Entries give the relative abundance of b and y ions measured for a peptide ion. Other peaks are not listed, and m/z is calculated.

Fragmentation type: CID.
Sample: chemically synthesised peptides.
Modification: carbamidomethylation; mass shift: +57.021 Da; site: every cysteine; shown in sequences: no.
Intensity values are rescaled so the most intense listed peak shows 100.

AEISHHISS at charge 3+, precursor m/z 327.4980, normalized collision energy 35
1. 106.050  12 (y1)
2. 193.082  5 (y2)
3. 201.087  24 (b2)
4. 269.635  2 (b5++)
5. 290.646  4 (y5++)
6. 306.166  4 (y3)
7. 314.171  3 (b3)
8. 334.162  2 (y6++)
9. 338.164  5 (b6++)
10. 390.704  88 (y7++)
11. 394.706  13 (b7++)
12. 438.222  100 (b8++)
13. 455.225  30 (y8++)
14. 675.321  3 (b6)

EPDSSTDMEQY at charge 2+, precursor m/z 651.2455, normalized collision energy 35
1. 310.140  33 (y2)
2. 342.130  10 (b3)
3. 439.182  18 (y3)
4. 516.194  20 (b5)
5. 570.223  18 (y4)
6. 617.241  12 (b6)
7. 685.250  33 (y5)
8. 732.268  18 (b7)
9. 786.297  15 (y6)
10. 863.309  50 (b8)
11. 873.329  3 (y7)
12. 992.351  55 (b9)
13. 1120.410  100 (b10)

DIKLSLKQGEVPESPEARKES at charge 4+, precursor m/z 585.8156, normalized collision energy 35
1. 197.447  1 (y5+++)
2. 229.118  3 (b2)
3. 295.666  9 (y5++)
4. 357.213  3 (b3)
5. 377.188  6 (y10+++)
6. 399.758  3 (b7++)
7. 408.714  28 (y7++)
8. 410.210  2 (y11+++)
9. 452.230  58 (y8++)
10. 463.787  3 (b8++)
11. 470.297  8 (b4)
12. 472.232  1 (y13+++)
13. 479.936  1 (b13+++)
14. 492.298  4 (b9++)
15. 508.947  26 (b14+++)
16. 514.918  6 (y14+++)
17. 516.751  2 (y9++)
18. 519.289  5 (y4)
19. 541.298  3 (b15+++)
20. 556.819  4 (b10++)
21. 557.329  100 (b5)
22. 565.278  68 (y10++)
23. 590.326  7 (y5)
24. 595.311  4 (y16+++)
25. 606.353  8 (b11++)
26. 614.812  9 (y11++)
27. 624.322  31 (y17+++)
28. 654.880  2 (b12++)
29. 660.025  1 (b18+++)
30. 662.016  89 (y18+++)
31. 670.413  13 (b6)
32. 679.333  5 (y12++)
33. 702.723  5 (b19+++)
34. 704.715  79 (y19+++)
35. 707.844  25 (y13++)
36. 719.368  29 (y6)
37. 742.409  3 (y20+++)
38. 745.737  5 (b20+++)
39. 762.917  21 (b14++)
40. 771.873  16 (y14++)
41. 798.508  14 (b7)
42. 816.421  16 (y7)
43. 835.921  3 (y15++)
44. 875.965  3 (b16++)
45. 892.463  1 (y16++)
46. 903.453  6 (y8)
47. 935.979  1 (y17++)
48. 983.588  4 (b9)
49. 1032.496  1 (y9)
50. 1112.631  1 (b10)
51. 1129.548  5 (y10)
52. 1211.699  3 (b11)

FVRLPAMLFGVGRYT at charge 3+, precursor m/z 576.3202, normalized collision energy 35
1. 283.129  6 (y2)
2. 298.164  2 (y5++)
3. 326.674  2 (y6++)
4. 400.208  25 (y7++)
5. 408.233  5 (b7++)
6. 439.230  7 (y3)
7. 456.751  4 (y8++)
8. 464.775  29 (b8++)
9. 496.251  63 (y4)
10. 516.329  3 (b4)
11. 522.271  1 (y9++)
12. 538.310  55 (b9++)
13. 557.789  2 (y10++)
14. 566.820  27 (b10++)
15. 595.320  18 (y5)
16. 616.355  100 (b11++)
17. 644.865  13 (b12++)
18. 652.341  57 (y6)
19. 684.419  1 (b6)
20. 722.916  44 (b13++)
21. 799.410  17 (y7)
22. 804.448  60 (b14++)
23. 815.460  7 (b7)
24. 928.544  18 (b8)
25. 1075.612  2 (b9)
26. 1132.634  2 (b10)

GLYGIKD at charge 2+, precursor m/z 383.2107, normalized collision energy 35
1. 134.045  10 (y1)
2. 171.113  27 (b2)
3. 262.140  10 (y2)
4. 298.158  32 (y5++)
5. 316.692  9 (b6++)
6. 334.176  17 (b3)
7. 354.700  7 (y6++)
8. 375.224  6 (y3)
9. 391.198  3 (b4)
10. 432.245  39 (y4)
11. 504.282  20 (b5)
12. 595.309  100 (y5)
13. 632.377  21 (b6)

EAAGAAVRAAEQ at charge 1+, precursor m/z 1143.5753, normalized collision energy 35
1. 400.183  1 (b5)
2. 471.220  4 (b6)
3. 570.288  7 (b7)
4. 574.294  5 (y5)
5. 673.363  5 (y6)
6. 744.400  6 (y7)
7. 815.437  5 (y8)
8. 872.458  11 (y9)
9. 943.496  8 (y10)
10. 1014.533  100 (y11)

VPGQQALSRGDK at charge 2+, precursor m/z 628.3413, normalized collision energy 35
1. 197.128  1 (b2)
2. 319.161  1 (y3)
3. 382.208  3 (b4)
4. 437.741  1 (y8++)
5. 469.264  2 (b9++)
6. 475.262  2 (y4)
7. 497.775  1 (b10++)
8. 501.770  2 (y9++)
9. 510.267  3 (b5)
10. 530.281  23 (y10++)
11. 555.289  30 (b11++)
12. 562.294  11 (y5)
13. 578.807  100 (y11++)
14. 581.304  3 (b6)
15. 675.378  7 (y6)
16. 694.388  3 (b7)
17. 746.416  12 (y7)
18. 781.420  2 (b8)
19. 874.474  10 (y8)
20. 937.521  3 (b9)
21. 994.543  2 (b10)
22. 1002.533  2 (y9)
23. 1059.554  8 (y10)
24. 1109.570  7 (b11)

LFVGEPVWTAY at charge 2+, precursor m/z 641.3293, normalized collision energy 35
1. 182.081  2 (y1)
2. 253.118  3 (y2)
3. 261.160  5 (b2)
4. 354.166  11 (y3)
5. 360.228  3 (b3)
6. 417.250  1 (b4)
7. 540.245  23 (y4)
8. 546.292  78 (b5)
9. 736.366  100 (y6)
10. 742.413  26 (b7)
11. 865.409  5 (y7)
12. 922.430  6 (y8)
13. 928.493  21 (b8)
14. 1021.499  2 (y9)
15. 1029.540  7 (b9)
16. 1100.578  25 (b10)

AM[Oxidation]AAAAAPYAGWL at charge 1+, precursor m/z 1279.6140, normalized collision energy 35
1. 446.240  1 (y4)
2. 503.228  3 (b6)
3. 574.265  6 (b7)
4. 671.318  1 (b8)
5. 706.356  100 (y6)
6. 777.393  29 (y7)
7. 834.381  15 (b9)
8. 848.430  7 (y8)
9. 905.419  29 (b10)
10. 919.467  7 (y9)
11. 962.440  16 (b11)
12. 990.504  4 (y10)
13. 1061.542  6 (y11)
14. 1148.519  96 (b12)

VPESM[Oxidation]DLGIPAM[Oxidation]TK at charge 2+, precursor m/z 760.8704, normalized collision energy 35
1. 326.171  2 (b3)
2. 395.196  2 (y3)
3. 466.233  2 (y4)
4. 481.255  1 (y9++)
5. 560.238  2 (b5)
6. 563.286  100 (y5)
7. 675.265  7 (b6)
8. 676.370  6 (y6)
9. 711.336  16 (y13++)
10. 733.391  18 (y7)
11. 788.349  4 (b7)
12. 845.371  3 (b8)
13. 846.475  10 (y8)
14. 958.455  49 (b9)
15. 961.502  6 (y9)
16. 1108.538  2 (y10)
17. 1126.545  1 (b11)
18. 1195.570  5 (y11)
19. 1273.580  2 (b12)
20. 1324.612  3 (y12)

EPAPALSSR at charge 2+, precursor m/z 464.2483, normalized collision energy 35
1. 175.119  5 (y1)
2. 227.103  1 (b2)
3. 262.151  22 (y2)
4. 298.140  1 (b3)
5. 315.682  89 (y6++)
6. 349.183  100 (y3)
7. 351.201  53 (y7++)
8. 399.727  1 (y8++)
9. 533.304  19 (y5)
10. 630.357  30 (y6)
11. 701.394  5 (y7)

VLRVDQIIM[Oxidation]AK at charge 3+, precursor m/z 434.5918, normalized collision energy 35
1. 147.113  2 (y1)
2. 185.134  14 (b3++)
3. 213.160  16 (b2)
4. 218.150  2 (y2)
5. 234.668  2 (b4++)
6. 239.638  7 (y4++)
7. 292.182  10 (b5++)
8. 296.180  8 (y5++)
9. 356.211  28 (b6++)
10. 360.210  4 (y6++)
11. 365.185  13 (y3)
12. 369.261  3 (b3)
13. 412.753  21 (b7++)
14. 417.723  1 (y7++)
15. 467.257  2 (y8++)
16. 468.329  2 (b4)
17. 469.295  3 (b8++)
18. 478.269  100 (y4)
19. 542.813  2 (b9++)
20. 545.308  39 (y9++)
21. 578.331  6 (b10++)
22. 583.356  8 (b5)
23. 591.353  30 (y5)
24. 601.850  22 (y10++)
25. 711.415  32 (b6)
26. 719.412  4 (y6)
27. 824.499  5 (b7)

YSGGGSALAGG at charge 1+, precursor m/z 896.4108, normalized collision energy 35
1. 509.199  3 (b6)
2. 532.273  2 (y7)
3. 580.236  11 (b7)
4. 589.294  3 (y8)
5. 646.315  20 (y9)
6. 693.320  52 (b8)
7. 733.348  3 (y10)
8. 764.357  100 (b9)
9. 821.379  37 (b10)

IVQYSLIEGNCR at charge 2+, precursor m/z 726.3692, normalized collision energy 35
1. 213.160  2 (b2)
2. 335.150  9 (y2)
3. 341.218  13 (b3)
4. 449.193  18 (y3)
5. 474.732  2 (y8++)
6. 504.282  9 (b4)
7. 506.214  100 (y4)
8. 591.314  11 (b5)
9. 620.293  47 (y10++)
10. 635.257  85 (y5)
11. 669.827  4 (y11++)
12. 704.398  36 (b6)
13. 748.341  65 (y6)
14. 817.482  43 (b7)
15. 861.425  25 (y7)
16. 946.524  55 (b8)
17. 948.457  32 (y8)
18. 1003.546  11 (b9)
19. 1111.520  29 (y9)
20. 1117.589  7 (b10)
21. 1239.579  9 (y10)
22. 1277.620  3 (b11)